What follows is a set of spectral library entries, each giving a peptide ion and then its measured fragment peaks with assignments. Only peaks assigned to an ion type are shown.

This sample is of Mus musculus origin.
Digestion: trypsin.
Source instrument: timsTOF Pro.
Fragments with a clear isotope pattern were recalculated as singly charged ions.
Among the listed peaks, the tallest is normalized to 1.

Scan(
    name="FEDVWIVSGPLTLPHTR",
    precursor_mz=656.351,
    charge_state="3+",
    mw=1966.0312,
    mz=[249.123,344.147,392.144,401.182,413.223,491.210,510.274,514.268,530.228,539.811,636.879,677.296,788.466,917.531,934.533,991.565,1033.498,1078.605,1177.672,1273.735],
    intensity=[0.16,0.13,1.00,0.21,0.13,0.16,0.83,0.23,0.12,0.23,0.12,0.11,0.24,0.05,0.10,0.12,0.07,0.64,0.19,0.07],
    annotation=["a_2","internal-EDV","b_3","internal-DVW","y_3","b_4","y_4","internal-DVWI","internal-EDVW","y_10^2","y_12-18^2","b_5","y_14^2","y_8-17","y_8","y_9","b_9","y_10","y_11","y_12-17"]
)
Reliability: near certain